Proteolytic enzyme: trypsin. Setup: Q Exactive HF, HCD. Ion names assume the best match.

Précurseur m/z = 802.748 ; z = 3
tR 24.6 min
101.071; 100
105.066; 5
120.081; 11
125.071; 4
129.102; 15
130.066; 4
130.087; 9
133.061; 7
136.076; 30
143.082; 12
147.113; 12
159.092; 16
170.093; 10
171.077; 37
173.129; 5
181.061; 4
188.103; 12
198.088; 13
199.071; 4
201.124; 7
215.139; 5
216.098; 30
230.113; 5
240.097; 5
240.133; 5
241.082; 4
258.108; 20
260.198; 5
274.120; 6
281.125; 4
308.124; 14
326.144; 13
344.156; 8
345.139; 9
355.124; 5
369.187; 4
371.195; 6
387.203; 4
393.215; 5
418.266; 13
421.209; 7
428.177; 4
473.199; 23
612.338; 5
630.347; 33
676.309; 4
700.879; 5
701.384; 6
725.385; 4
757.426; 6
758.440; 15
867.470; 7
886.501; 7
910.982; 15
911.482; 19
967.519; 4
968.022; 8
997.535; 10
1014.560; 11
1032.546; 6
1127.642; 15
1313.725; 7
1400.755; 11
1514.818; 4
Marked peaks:
| m/z | ion |
|---|---|
| 101.071 | a1 |
| 630.347 | y6 |
| 136.076 | imm Y |
| 216.098 | b2 |
| 473.199 | b4 |
| 258.108 | int(QE) |
| 911.482 | y16^2+ isotope |
| 159.092 | imm W |
| 129.102 | y1-H2O |
| 910.982 | y16^2+ |
| 758.440 | y7 |
| 1127.642 | y10 |
| 308.124 | int(SGY) |
| 198.088 | b2-H2O |
| 326.144 | b3-H2O |
| 418.266 | y4 |
| 147.113 | y1 |
| 188.103 | a2 |
| 1400.755 | y12 |
| 1014.560 | y9 |
| 997.535 | y9-NH3 |
| 345.139 | int(SQE) |
| 130.087 | y1-NH3 |
| 344.156 | b3 |
| 968.022 | y17^2+ isotope |
| 1313.725 | y11 |
| 421.209 | int(ISGY) |
| 886.501 | y8 |
| 867.470 | y15^2+ |
| 201.124 | y4-NH3^2+ |
| 701.384 | y12^2+ isotope |
| 274.120 | int(SW) |
| 371.195 | int(QEI) |
| 757.426 | y13^2+ |
| 240.097 | int(QE-H2O) |
| 260.198 | y2 |
| 700.879 | y12^2+ |
| 612.338 | y6-H2O |
| 230.113 | int(QE-CO) |
| 215.139 | int(TI) |
| 967.519 | y17^2+ |
| 387.203 | int(LSW) |
Hits:
  [Carbamidomethyl]-ASQEISGYLSWLQQKPDGTIK (prob. 0.75)
Observed mass: 2405.222 Da